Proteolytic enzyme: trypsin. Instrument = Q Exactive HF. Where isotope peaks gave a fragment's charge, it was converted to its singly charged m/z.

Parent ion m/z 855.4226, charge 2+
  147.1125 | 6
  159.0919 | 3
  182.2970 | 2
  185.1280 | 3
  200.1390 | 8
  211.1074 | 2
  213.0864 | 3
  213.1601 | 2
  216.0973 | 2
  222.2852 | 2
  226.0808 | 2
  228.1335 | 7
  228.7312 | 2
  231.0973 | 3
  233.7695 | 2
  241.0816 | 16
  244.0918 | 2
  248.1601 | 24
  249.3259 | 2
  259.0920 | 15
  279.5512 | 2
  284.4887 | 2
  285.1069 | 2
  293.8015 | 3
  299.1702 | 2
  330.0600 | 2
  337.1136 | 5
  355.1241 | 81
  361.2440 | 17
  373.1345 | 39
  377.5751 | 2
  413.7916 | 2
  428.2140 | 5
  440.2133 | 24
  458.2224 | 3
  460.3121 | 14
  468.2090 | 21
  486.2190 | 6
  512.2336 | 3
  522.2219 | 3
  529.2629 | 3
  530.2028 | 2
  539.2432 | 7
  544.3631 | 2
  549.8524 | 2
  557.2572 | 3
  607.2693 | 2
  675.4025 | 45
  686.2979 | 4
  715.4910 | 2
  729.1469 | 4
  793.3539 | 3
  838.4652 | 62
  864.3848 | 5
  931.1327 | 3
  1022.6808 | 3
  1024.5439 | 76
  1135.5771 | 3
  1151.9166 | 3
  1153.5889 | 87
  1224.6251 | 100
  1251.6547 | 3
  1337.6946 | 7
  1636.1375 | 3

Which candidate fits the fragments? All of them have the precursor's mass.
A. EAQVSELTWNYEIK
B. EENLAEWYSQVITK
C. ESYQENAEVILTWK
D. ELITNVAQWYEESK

(B)

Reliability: near certain
Peak assignments: 147.1125 = y1; 248.1601 = y2; 361.2440 = y3; 460.3121 = y4; 675.4025 = y6; 838.4652 = y7; 1024.5439 = y8; 1153.5889 = y9; 1224.6251 = y10; 259.0920 = b2; 373.1345 = b3; 486.2190 = b4; 557.2572 = b5; 686.2979 = b6; 1135.5771 = y9-H2O; 241.0816 = b2-H2O; 355.1241 = b3-H2O; 468.2090 = b4-H2O; 539.2432 = b5-H2O; 231.0973 = a2; 458.2224 = a4; 529.2629 = a5; 185.1280 = LA internal; 200.1390 = NL-CO internal; 213.1601 = VI internal; 216.0973 = SQ internal; 226.0808 = EN-H2O internal; 228.1335 = NL internal; 244.0918 = EN internal; 299.1702 = NLA internal; 428.2140 = ENLA internal; 159.0919 = imm. W